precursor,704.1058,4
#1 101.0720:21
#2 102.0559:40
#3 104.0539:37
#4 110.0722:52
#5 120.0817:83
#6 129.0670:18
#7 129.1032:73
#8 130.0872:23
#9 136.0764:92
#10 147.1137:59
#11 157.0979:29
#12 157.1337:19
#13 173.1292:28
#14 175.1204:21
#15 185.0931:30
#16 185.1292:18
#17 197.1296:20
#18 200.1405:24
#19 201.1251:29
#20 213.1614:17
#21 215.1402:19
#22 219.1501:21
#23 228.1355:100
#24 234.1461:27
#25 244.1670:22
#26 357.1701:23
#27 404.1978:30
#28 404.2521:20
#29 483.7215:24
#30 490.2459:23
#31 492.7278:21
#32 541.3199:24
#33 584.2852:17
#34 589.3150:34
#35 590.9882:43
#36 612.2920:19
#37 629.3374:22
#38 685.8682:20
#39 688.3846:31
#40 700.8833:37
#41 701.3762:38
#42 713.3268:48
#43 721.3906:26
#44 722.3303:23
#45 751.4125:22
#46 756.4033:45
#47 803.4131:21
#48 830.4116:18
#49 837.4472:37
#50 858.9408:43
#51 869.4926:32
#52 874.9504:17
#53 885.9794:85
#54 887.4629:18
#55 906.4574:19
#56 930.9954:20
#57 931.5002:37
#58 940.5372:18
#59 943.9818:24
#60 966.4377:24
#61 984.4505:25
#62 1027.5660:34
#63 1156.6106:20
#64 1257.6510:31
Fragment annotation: 147.1137 -> y(1) | 234.1461 -> y(2) | 404.2521 -> y(4) | 541.3199 -> y(5) | 756.4033 -> y(7) | 869.4926 -> y(8) | 940.5372 -> y(9) | 1027.5660 -> y(10) | 1156.6106 -> y(11) | 1257.6510 -> y(12) | 629.3374 -> y(12)++ | 685.8682 -> y(13)++ | 721.3906 -> y(14)++ | 830.4116 -> y(16)++ | 858.9408 -> y(17)++ | 185.0931 -> b(2) | 584.2852 -> b(5) | 713.3268 -> b(6) | 357.1701 -> b(6)++ | 984.4505 -> b(9) | 492.7278 -> b(9)++ | 722.3303 -> b(14)++ | 129.1032 -> y(1)-H2O | 130.0872 -> y(1)-NH3 | 906.4574 -> y(18)-H2O++ | 966.4377 -> b(9)-H2O | 483.7215 -> b(9)-H2O++ | 612.2920 -> b(12)-H2O++ | 157.0979 -> a(2) | 157.1337 -> int AL-CO | 173.1292 -> int SI-CO | 185.1292 -> int AL | 197.1296 -> int LT-H2O | 201.1251 -> int SI | 215.1402 -> int LT | 101.0720 -> imm Q | 102.0559 -> imm E | 104.0539 -> imm M | 110.0722 -> imm H | 136.0764 -> imm Y
Best candidate: PSVYHEPSSIGSMALTESALSQHGLSK
Probability: 99%
Modified residues: none | Elemental formula: C121H193N33O42S | Calculated monoisotopic mass: 2812.3702 Da | Explained intensity: 60% | Cleavages seen: 18 of 26 | Stretches of unproven order: P1-S2, V3-H5, P7-S9, S12-M13, S21-Q22, G24-L25

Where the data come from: The biological source of the sample is Homo sapiens. The sample was digested using trypsin. Fragment ions were generated by HCD.